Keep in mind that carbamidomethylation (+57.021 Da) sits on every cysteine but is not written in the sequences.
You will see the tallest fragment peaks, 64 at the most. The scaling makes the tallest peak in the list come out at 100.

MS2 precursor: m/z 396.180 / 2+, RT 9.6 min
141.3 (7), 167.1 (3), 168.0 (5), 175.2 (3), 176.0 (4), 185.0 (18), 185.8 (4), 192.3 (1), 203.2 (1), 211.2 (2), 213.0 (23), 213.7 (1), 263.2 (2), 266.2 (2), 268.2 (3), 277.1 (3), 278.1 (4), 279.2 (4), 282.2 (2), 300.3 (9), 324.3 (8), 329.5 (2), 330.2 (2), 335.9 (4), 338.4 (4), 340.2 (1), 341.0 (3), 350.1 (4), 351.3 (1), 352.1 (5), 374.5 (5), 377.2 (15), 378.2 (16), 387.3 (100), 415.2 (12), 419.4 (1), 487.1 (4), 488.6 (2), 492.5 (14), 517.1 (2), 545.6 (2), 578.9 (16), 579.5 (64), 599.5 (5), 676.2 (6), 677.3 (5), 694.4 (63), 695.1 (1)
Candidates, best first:
* PDSDTTR - confident
PTMs: none; Molecular formula: C30H50N10O15; Calculated monoisotopic mass: 790.3457 Da; Cleavages seen: 5 of 6; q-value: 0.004; Source protein: Large ribosomal subunit protein uL2z (RPL8A, P46286); Neutral mass: 790.345 Da; Cleavage: one end was not made by the enzyme
Matched peaks:
141.3 7 ?
167.1 3 ?
168.0 5 ?
175.2 3 y(1)
176.0 4 ?
185.0 18 a(2)
185.8 4 ?
192.3 1 ?
203.2 1 ?
211.2 2 ?
213.0 23 b(2)
213.7 1 ?
263.2 2 ?
266.2 2 ?
268.2 3 ?
277.1 3 ?
278.1 4 ?
279.2 4 ?
282.2 2 ?
300.3 9 b(3)
324.3 8 ?
329.5 2 ?
330.2 2 ?
335.9 4 ?
338.4 4 ?
340.2 1 ?
341.0 3 ?
350.1 4 ?
351.3 1 ?
352.1 5 ?
374.5 5 ?
377.2 15 y(3)
378.2 16 ?
387.3 100 prec-H2O 2+
415.2 12 b(4)
419.4 1 ?
487.1 4 ?
488.6 2 ?
492.5 14 y(4)
517.1 2 ?
545.6 2 ?
578.9 16 ?
579.5 64 y(5)
599.5 5 ?
676.2 6 y(6)-H2O
677.3 5 ?
694.4 63 y(6)
695.1 1 ?

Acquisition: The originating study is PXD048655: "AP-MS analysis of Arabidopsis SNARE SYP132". The sample originates from Arabidopsis thaliana. Recorded for this sample: material: plasma membrane fraction, GFP-trap co-immunoprecipitate. The digestion used trypsin. For these measurements the instrument was LTQ Orbitrap Elite and fragmentation was done by CID. Fragments were measured at unit resolution, so match them within 0.5 m/z.